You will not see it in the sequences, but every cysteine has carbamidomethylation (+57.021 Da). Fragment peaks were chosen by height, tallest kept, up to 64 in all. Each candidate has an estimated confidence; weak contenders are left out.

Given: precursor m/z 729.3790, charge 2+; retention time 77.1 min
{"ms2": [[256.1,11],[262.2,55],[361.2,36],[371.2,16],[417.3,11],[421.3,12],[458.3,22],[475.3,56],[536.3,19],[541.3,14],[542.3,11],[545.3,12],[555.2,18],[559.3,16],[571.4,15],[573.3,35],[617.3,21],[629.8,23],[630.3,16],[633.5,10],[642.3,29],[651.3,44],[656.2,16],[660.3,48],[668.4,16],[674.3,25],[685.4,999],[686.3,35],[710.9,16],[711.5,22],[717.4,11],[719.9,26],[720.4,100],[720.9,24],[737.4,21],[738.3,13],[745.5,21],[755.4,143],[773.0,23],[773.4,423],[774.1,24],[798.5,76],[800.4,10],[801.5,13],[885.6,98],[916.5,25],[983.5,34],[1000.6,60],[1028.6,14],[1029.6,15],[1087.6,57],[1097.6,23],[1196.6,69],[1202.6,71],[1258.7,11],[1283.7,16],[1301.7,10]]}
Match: GVVDSDSLPLNVSR
Assignment confidence: almost certain
Runners-up: -
Molecular formula: C61H104N18O23 | Theoretical neutral mass: 1456.7522 Da | Intensity explained: 80% | Bonds covered: 10 of 13 | Taxon: Prymnesium parvum | Stretches of unproven order: G1-V2, P9-L10, S13-R14
Fragment matches: [(262.2, "y2"), (361.2, "y3"), (475.3, "y4"), (685.4, "y6"), (798.5, "y7"), (885.6, "y8"), (1000.6, "y9"), (1087.6, "y10"), (1202.6, "y11"), (651.3, "y12^2"), (573.3, "b6"), (660.3, "b7"), (773.4, "b8"), (1097.6, "b11"), (1196.6, "b12"), (642.3, "b7-H2O"), (755.4, "b8-H2O"), (745.5, "a8"), (720.4, "parent-H2O^2"), (686.3, "y6 iso1")]

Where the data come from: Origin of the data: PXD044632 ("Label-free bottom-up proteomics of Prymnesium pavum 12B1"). Sampled organism(s): Prymnesium parvum. Experimental condition: strain: 12B1; material: lyophilized cell pellet; extract: tryptic peptides (urea/SDS lysate). Protease used: trypsin. Acquisition details: instrument Orbitrap Fusion, fragmentation CID. Fragment masses are of low resolution, good to about 0.5 m/z.